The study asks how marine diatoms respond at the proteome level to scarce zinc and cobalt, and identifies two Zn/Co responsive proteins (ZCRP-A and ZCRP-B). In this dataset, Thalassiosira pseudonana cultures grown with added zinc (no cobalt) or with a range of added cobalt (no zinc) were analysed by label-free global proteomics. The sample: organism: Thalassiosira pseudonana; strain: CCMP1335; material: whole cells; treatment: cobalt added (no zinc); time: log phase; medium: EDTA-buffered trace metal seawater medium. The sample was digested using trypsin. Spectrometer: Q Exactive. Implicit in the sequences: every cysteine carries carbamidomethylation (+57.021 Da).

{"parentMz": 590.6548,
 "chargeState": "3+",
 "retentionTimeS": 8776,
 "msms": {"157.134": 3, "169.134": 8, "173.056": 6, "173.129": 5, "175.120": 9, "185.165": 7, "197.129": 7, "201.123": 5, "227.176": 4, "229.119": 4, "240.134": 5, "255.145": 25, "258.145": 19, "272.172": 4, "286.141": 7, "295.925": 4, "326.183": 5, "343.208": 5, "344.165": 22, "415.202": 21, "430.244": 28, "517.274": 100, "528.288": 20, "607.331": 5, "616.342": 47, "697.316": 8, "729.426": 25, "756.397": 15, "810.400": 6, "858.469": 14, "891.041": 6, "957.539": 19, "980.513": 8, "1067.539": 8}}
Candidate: DGLPVM(+15.99)ALVELVSSAPR (confident)
Mods: oxidation on M6; Elemental formula: C77H132N20O25S; Calculated monoisotopic mass: 1768.9393 Da; Mass error: +1.8 ppm; Matched intensity: 82%; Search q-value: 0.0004; Protein: V-type h-atpase subunit (THAPSDRAFT_262564, B8C360); Protein positions: 36-52; Stretches of unproven order: D1-G2, P4-L8
Interpreted peaks:
mz,ion
175.120,y1 +R
272.172,y2 +P
343.208,y3 +A
430.244,y4 +S
517.274,y5 +S
616.342,y6 +V
729.426,y7 +L
858.469,y8 +E
957.539,y9 +V
173.056,b2 +DG
286.141,b3 +L
255.145,y2-NH3
326.183,y3-NH3
258.145,a3
169.134,int PV-CO
197.129,int PV
201.123,int VE-CO
229.119,int VE
344.165,int PVM(+15.99)
415.202,int PVM(+15.99)A
528.288,int PVM(+15.99)AL